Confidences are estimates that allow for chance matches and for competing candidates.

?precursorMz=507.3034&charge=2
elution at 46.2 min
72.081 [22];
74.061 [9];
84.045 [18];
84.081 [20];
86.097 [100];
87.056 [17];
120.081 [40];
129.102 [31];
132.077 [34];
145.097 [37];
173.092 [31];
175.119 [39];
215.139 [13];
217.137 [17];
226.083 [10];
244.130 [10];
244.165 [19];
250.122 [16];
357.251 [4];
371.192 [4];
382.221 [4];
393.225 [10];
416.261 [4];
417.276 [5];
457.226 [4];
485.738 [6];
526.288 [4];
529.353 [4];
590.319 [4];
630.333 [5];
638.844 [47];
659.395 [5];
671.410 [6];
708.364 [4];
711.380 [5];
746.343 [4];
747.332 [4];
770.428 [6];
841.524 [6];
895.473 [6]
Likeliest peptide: TAAVNSLLPK, secure, 99%
Chemical formula: C45H80N12O14
Calculated mass: 1012.5917 Da
Precursor mass error: +0.5 ppm
Bond coverage: 5 of 9
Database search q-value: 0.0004
Protein: E3 ubiquitin-protein ligase RNF169 (Rnf169, E9Q7F2)
Position in protein: 557-566
Protein's organism: Mus musculus
Interpreted peaks: y2 +PK 244.165, y3 +L 357.251, y6 +NSL 671.410, y8 +AV 841.524, b2 +TA 173.092, b3 +A 244.130, y1-18 129.102, a1 74.061, a2 145.097, V immonium 72.081, K-17 immonium 84.081, L/I immonium 86.097, N immonium 87.056

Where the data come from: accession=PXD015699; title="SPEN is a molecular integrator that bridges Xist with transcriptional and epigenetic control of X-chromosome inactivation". Sample from Mus musculus. The sample: material: nuclear extract; extract: GFP-trap immunoprecipitate. Enzyme: trypsin. These are HCD spectra acquired on Q Exactive HF-X.